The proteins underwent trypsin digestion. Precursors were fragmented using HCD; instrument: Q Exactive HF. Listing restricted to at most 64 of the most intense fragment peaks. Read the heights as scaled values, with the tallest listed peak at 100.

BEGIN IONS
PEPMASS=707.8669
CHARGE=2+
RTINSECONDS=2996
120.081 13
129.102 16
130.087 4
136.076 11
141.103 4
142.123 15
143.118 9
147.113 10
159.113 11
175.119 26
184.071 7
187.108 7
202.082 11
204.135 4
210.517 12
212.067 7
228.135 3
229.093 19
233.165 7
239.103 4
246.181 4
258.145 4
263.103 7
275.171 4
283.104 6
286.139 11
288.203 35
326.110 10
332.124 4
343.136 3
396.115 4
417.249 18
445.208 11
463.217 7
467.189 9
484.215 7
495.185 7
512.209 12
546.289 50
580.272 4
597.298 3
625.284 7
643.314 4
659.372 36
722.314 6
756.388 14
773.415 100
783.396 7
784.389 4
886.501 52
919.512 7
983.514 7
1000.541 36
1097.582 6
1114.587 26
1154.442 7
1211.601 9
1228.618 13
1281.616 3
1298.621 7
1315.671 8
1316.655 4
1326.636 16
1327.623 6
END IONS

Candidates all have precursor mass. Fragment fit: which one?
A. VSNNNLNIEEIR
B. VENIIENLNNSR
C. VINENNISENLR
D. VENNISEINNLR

A.

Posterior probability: 99%
Ions assigned:
  175.119 y_1+
  288.203 y_2+
  417.249 y_3+
  546.289 y_4+
  659.372 y_5+
  773.415 y_6+
  886.501 y_7+
  1000.541 y_8+
  1114.587 y_9+
  1228.618 y_10+
  1315.671 y_11+
  187.108 b_2+
  756.388 y_6-NH3+
  983.514 y_8-NH3+
  1211.601 y_10-NH3+
  512.209 b_5-NH3+
  159.113 a_2+
  184.071 internal SN-H2O
  202.082 internal SN
  228.135 internal NL
  229.093 internal NN
  343.136 internal NNN